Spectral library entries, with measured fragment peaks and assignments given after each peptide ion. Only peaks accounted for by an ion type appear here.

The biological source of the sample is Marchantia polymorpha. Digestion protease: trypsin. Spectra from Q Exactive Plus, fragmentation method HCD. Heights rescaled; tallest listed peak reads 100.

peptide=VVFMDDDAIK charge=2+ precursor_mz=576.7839
120.08[26] (immonium F)
129.10[3] (y1-H2O)
130.09[3] (y1-NH3)
147.11[9] (y1)
171.15[100] (a2)
199.14[38] (b2)
219.15[4] (int VF-CO)
247.14[3] (int VF)
251.12[11] (int FM-CO)
260.20[3] (y2)
279.12[4] (int FM)
331.23[7] (y3)
346.21[5] (b3)
394.14[2] (int FMD)
417.12[7] (int DDDA)
446.26[8] (y4)
477.72[3] (y8^2)
509.17[3] (int FMDD)
561.29[8] (y5)
676.31[24] (y6)
807.35[24] (y7)
954.42[73] (y8)
1053.48[5] (y9)
How sure: 0.99

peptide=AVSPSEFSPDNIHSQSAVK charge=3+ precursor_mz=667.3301
102.06[13] (immonium E)
110.07[25] (immonium H)
120.08[22] (immonium F)
129.10[25] (y1-H2O)
130.09[20] (y1-NH3)
143.12[100] (a2)
147.11[38] (y1)
157.10[44] (int SP-CO)
171.11[83] (b2)
185.09[46] (int SP)
217.08[13] (int SE)
258.14[22] (b3)
296.12[16] (int PSE-H2O)
314.13[11] (int PSE)
378.70[17] (y7^2)
401.17[13] (int SPSE)
492.27[12] (y9^2)
581.62[63] (y16^3)
598.31[69] (y11^2)
610.62[16] (y17^3)
610.96[20] (y17^3 isotope)
641.82[45] (y12^2)
715.35[29] (y13^2)
756.40[41] (y7)
771.37[10] (y14-NH3^2)
779.88[21] (y14^2)
814.39[13] (y15-H2O^2)
823.40[41] (y15^2)
871.91[20] (y16^2)
872.41[27] (y16^2 isotope)
915.43[17] (y17^2)
1195.60[42] (y11)
1282.63[10] (y12)
How sure: 0.99